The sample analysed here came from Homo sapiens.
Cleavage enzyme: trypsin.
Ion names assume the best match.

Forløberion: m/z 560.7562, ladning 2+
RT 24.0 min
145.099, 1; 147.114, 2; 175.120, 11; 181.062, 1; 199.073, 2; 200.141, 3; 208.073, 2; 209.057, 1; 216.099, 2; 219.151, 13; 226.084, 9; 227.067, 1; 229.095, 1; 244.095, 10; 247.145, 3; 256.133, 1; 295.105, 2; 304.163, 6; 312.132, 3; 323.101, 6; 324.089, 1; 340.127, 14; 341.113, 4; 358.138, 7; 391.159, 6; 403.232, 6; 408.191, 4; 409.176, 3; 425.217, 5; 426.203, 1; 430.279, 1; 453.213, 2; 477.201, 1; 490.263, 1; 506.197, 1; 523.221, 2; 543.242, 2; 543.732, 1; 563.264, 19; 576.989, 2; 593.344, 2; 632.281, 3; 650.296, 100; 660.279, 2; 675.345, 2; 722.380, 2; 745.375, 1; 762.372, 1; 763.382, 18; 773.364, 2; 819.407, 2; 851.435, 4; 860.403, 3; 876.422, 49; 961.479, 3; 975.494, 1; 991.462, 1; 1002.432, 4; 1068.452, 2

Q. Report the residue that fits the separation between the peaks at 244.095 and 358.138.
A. Spacing 114.043 -> asparagine (N), residue mass 114.043.

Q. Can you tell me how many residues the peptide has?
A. Number of residues: 9.

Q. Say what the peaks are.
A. [(175.120, "y1"), (216.099, "a2"), (226.084, "b2-H2O"), (227.067, "b2-NH3"), (229.095, "internal-NN"), (244.095, "b2"), (304.163, "y2"), (340.127, "b3-H2O"), (341.113, "b3-NH3"), (358.138, "b3"), (403.232, "y3"), (453.213, "b4-H2O"), (563.264, "y4"), (632.281, "y5-H2O"), (650.296, "y5"), (745.375, "y6-H2O"), (763.382, "y6"), (860.403, "y7-NH3"), (991.462, "y8")]

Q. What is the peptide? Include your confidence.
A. ENNISC[Carbamidomethyl]VER
Chance of being right: 0.99

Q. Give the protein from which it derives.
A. Complement factor H-related protein 1 (CFHR1, Q03591), residues 124 to 132; the same sequence is also encoded elsewhere (other genes: 1).

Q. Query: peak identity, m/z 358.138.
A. The peak at m/z 358.138 is the ion b3, which here means the first 3 residues (ENN), charge 1+.

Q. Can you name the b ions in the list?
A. b2 and b3.

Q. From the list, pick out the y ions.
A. y1, y2, y3, y4, y5, y6 and y8.